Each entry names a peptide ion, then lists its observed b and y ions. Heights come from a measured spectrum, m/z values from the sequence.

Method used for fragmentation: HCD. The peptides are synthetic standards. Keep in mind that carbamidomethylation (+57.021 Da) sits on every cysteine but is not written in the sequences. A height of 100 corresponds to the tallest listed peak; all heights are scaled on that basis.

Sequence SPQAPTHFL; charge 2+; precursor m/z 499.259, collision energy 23
185.092 30 b(2)
279.170 17 y(2)
307.668 17 y(5)++
313.151 17 b(3)
360.177 22 b(7)++
384.188 52 b(4)
407.216 22 y(7)++
416.229 9 y(3)
433.711 35 b(8)++
455.743 87 y(8)++
517.277 4 y(4)
614.330 100 y(5)
685.367 74 y(6)
719.347 22 b(7)
813.425 35 y(7)

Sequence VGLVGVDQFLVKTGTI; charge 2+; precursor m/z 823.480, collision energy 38
132.102 5 y(1)
157.097 28 b(2)
233.150 8 y(2)
270.181 100 b(3)
290.171 2 y(3)
369.250 7 b(4)
391.219 5 y(4)
426.271 17 b(5)
519.314 78 y(5)
525.340 2 b(6)
618.382 29 y(6)
628.374 2 b(12)++
640.366 1 b(7)
731.466 11 y(7)
768.425 2 b(8)
878.535 5 y(8)
915.493 2 b(9)
1006.593 2 y(9)
1121.620 6 y(10)
1220.688 1 y(11)
1277.710 7 y(12)
1376.778 1 y(13)

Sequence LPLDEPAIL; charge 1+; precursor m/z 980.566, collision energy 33
211.144 67 b(2)
245.186 34 y(2)
316.223 4 y(3)
324.228 16 b(3)
413.276 69 y(4)
439.255 82 b(4)
542.318 4 y(5)
568.298 100 b(5)
665.350 11 b(6)
736.388 60 b(7)
849.472 18 b(8)
867.482 11 y(8)

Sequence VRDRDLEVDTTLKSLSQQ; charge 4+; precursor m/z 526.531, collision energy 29
147.076 100 y(1)
275.135 3 y(2)
321.670 12 b(5)++
362.167 3 y(3)
371.204 3 b(3)
378.212 1 b(6)++
442.733 9 b(7)++
492.267 11 b(8)++
543.625 20 b(14)+++
549.781 67 b(9)++
578.307 6 y(15)+++
581.320 28 b(15)+++
600.304 34 b(10)++
610.330 33 y(11)++
642.332 24 b(5)
650.828 54 b(11)++
653.016 39 b(17)+++
690.378 10 y(6)
707.370 91 b(12)++
771.418 25 b(13)++
803.462 4 y(7)
814.934 17 b(14)++
871.476 6 b(15)++

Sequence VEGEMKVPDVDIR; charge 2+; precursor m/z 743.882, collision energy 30
175.119 7 y(1)
229.118 12 b(2)
286.140 8 b(3)
288.203 100 y(2)
403.230 2 y(3)
415.182 15 b(4)
471.274 1 y(8)++
502.298 18 y(4)
536.795 3 y(9)++
546.223 7 b(5)
617.325 2 y(5)
629.827 19 y(11)++
674.318 14 b(6)
694.348 11 y(12)++
714.378 89 y(6)
773.386 46 b(7)
813.446 35 y(7)
941.541 21 y(8)
985.466 5 b(9)
1072.582 13 y(9)
1084.534 1 b(10)
1199.561 16 b(11)
1258.646 6 y(11)

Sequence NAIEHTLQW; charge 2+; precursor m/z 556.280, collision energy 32
186.087 64 b(2)
205.097 100 y(1)
299.171 28 b(3)
333.156 16 y(2)
333.664 4 b(6)++
428.214 6 b(4)
446.240 2 y(3)
547.287 4 y(4)
565.273 24 b(5)
666.321 52 b(6)
684.346 12 y(5)
779.405 44 b(7)
813.389 14 y(6)
907.463 54 b(8)
926.473 27 y(7)
997.510 6 y(8)

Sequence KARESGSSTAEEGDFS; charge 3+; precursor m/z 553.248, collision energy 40
106.050 100 y(1)
253.118 66 y(2)
358.688 6 b(7)++
402.204 9 b(8)++
452.728 44 b(9)++
488.246 61 b(10)++
552.768 91 b(11)++
572.315 8 b(5)
617.289 24 b(12)++
629.337 6 b(6)
645.800 9 b(13)++
703.313 40 b(14)++
716.369 13 b(7)
803.401 17 b(8)
904.448 25 b(9)
975.485 40 b(10)
1104.528 23 b(11)

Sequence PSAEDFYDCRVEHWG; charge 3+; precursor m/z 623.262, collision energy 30
185.092 44 b(2)
256.129 13 b(3)
262.119 57 y(2)
385.172 17 b(4)
399.178 30 y(3)
472.214 51 y(7)++
500.199 22 b(5)
528.220 8 y(4)
627.289 3 y(5)
670.782 4 b(11)++
684.793 35 y(10)++
735.304 23 b(12)++
742.307 27 y(11)++
803.833 47 b(13)++
806.828 22 y(12)++
842.346 60 y(13)++
885.862 100 y(14)++
925.357 11 b(8)

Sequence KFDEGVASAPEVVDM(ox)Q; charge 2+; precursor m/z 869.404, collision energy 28
147.076 31 y(1)
294.112 58 y(2)
391.198 5 b(3)
409.139 71 y(3)
508.207 35 y(4)
520.240 8 b(4)
566.269 5 b(11)++
607.276 16 y(5)
615.804 12 b(12)++
676.330 41 b(6)
747.367 32 b(7)
796.369 4 b(15)++
833.371 90 y(7)
834.399 42 b(8)
904.408 18 y(8)
905.436 100 b(9)
991.440 8 y(9)
1062.477 4 y(10)
1131.532 20 b(11)
1230.600 29 b(12)
1329.668 23 b(13)

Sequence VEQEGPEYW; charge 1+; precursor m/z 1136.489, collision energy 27
357.177 22 b(3)
368.160 51 y(2)
486.219 18 b(4)
543.241 11 b(5)
594.256 100 y(4)
640.294 11 b(6)
651.277 62 y(5)
769.336 33 b(7)
908.378 27 y(7)
932.400 30 b(8)

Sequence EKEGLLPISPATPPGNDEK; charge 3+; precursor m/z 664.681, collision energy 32
147.113 11 y(1)
258.145 71 b(2)
276.155 35 y(2)
281.627 2 y(5)++
330.153 2 y(6)++
378.680 24 y(7)++
384.219 5 b(7)++
387.187 12 b(3)
391.182 10 y(3)
444.209 11 b(4)
464.722 10 y(9)++
505.225 7 y(4)
513.249 7 y(10)++
557.293 10 b(5)
562.247 5 y(5)
659.299 36 y(6)
670.377 14 b(6)
756.352 100 y(7)
767.430 13 b(7)
857.400 18 y(8)
880.514 28 b(8)
928.437 51 y(9)
967.546 29 b(9)
1025.490 47 y(10)
1064.599 7 b(10)
1112.522 5 y(11)
1135.636 2 b(11)
1236.683 3 b(12)

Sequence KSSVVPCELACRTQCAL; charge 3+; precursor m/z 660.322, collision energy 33
132.102 53 y(1)
203.139 30 y(2)
216.134 7 b(2)
299.682 2 b(6)++
303.166 3 b(3)
363.170 16 y(3)
379.697 3 b(7)++
402.235 17 b(4)
444.218 7 b(8)++
491.228 1 y(4)
500.760 5 b(9)++
501.303 100 b(5)
536.279 3 b(10)++
598.356 8 b(6)
694.345 6 b(12)++
739.831 3 y(12)++
744.869 6 b(13)++
748.377 9 y(6)
758.387 13 b(7)
808.898 17 b(14)++
887.429 49 b(8)
888.913 11 b(15)++
908.408 32 y(7)
924.432 6 b(16)++
979.445 34 y(8)
1000.513 5 b(9)
1071.550 2 b(10)
1092.529 9 y(9)
1221.571 3 y(10)

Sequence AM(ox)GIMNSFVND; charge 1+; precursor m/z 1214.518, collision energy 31
219.080 77 b(2)
248.088 24 y(2)
276.101 100 b(3)
347.156 21 y(3)
389.185 96 b(4)
494.225 15 y(4)
520.226 49 b(5)
634.269 45 b(6)
721.301 46 b(7)
826.340 21 y(7)
868.369 19 b(8)